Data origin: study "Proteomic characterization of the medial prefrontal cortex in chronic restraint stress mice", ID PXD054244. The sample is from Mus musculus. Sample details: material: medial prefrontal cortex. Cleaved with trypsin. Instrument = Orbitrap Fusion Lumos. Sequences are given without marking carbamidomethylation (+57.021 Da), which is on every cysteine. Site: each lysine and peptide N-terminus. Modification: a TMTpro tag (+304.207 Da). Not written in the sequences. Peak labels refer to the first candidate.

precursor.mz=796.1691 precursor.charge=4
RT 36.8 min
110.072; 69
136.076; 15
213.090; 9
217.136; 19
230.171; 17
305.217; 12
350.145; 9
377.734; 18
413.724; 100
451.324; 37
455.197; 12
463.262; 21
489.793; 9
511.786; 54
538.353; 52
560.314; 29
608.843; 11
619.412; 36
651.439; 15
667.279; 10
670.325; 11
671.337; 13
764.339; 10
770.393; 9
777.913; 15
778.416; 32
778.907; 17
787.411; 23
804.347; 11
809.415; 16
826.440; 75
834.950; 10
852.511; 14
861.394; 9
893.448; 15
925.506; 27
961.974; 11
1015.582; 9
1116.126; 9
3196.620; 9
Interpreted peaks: 451.324 -> y(1) | 538.353 -> y(2) | 651.439 -> y(3) | 852.511 -> y(5) | 1015.582 -> y(6) | 826.440 -> b(4) | 413.724 -> b(4) 2+ | 925.506 -> b(5) | 463.262 -> b(5) 2+ | 511.786 -> b(6) 2+ | 560.314 -> b(7) 2+ | 608.843 -> b(8) 2+ | 787.411 -> b(11) 2+ | 893.448 -> b(13) 2+ | 961.974 -> b(14) 2+ | 809.415 -> b(4)-NH3 | 778.416 -> b(11)-H2O 2+ | 778.907 -> b(11)-NH3 2+ | 213.090 -> int PD | 350.145 -> int PDH | 455.197 -> int PPME | 667.279 -> int PPMEPD | 110.072 -> immonium H | 136.076 -> immonium Y | 305.217 -> whole tag
Potential peptides: {"RSYDVPPPPMEPDHPFYSNISK": 0.99}
Modifications: only the fixed ones | Precursor mass error: +8.6 ppm | Share of listed intensity explained: 77% | Cleavages seen: 13 of 21 | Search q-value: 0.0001 | Source protein: Phosphoglycerate mutase 1 (Pgam1, Q9DBJ1) | Residues: 117-138 | Neutral mass: 3180.647 Da | Stretches of unproven order: R1-D4, P9-E11, P12-D13, P15-F16, S18-N19